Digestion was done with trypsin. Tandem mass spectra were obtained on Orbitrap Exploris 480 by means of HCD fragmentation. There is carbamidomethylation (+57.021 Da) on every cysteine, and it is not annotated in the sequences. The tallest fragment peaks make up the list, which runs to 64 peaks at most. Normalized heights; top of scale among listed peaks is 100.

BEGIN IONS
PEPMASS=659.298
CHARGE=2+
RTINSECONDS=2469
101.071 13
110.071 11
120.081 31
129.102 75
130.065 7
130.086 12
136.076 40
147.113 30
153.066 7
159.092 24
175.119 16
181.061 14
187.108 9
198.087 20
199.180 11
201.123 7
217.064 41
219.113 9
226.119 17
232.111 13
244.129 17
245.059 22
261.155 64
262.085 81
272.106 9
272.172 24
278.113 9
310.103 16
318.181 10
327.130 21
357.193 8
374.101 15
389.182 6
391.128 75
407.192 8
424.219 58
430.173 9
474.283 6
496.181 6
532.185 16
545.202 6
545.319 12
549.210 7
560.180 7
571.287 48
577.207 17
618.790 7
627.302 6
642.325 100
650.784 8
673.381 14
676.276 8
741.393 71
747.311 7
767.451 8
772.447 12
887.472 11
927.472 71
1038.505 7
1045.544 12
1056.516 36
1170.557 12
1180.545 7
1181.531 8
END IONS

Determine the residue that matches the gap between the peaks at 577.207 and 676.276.
The residue mass of valine (V) is 99.068, which matches the gap of 99.069.

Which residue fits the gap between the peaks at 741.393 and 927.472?
Here the gap is 186.079, a match for tryptophan (W) with its residue mass of 186.079.

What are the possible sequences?
1) M[Oxidation]NEWVAFYNK, probability 99%

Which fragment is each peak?
imm(F) at 120.08, y1-18 at 129.10, y1-17 at 130.09, imm(Y) at 136.08, y1 at 147.11, imm(W) at 159.09, b2-64 at 198.09, int(AF) at 219.11, y2-17 at 244.13, b2-17 at 245.06, y2 at 261.16, b2 at 262.09, int(YN) at 278.11, int(VAF) at 318.18, b3-64 at 327.13, int(WVA) at 357.19, b3-17 at 374.10, b3 at 391.13, y3-17 at 407.19, y3 at 424.22, int(NEW) at 430.17, a4 at 549.21, b4-17 at 560.18, y4 at 571.29, b4 at 577.21, parent-64^2+ at 627.30, y5 at 642.33, parent-17^2+ at 650.78, b5 at 676.28, y6 at 741.39, b6 at 747.31, y7 at 927.47, y8-18 at 1038.51, y8 at 1056.52, y9 at 1170.56

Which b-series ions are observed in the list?
b2, b3, b4, b5 and b6.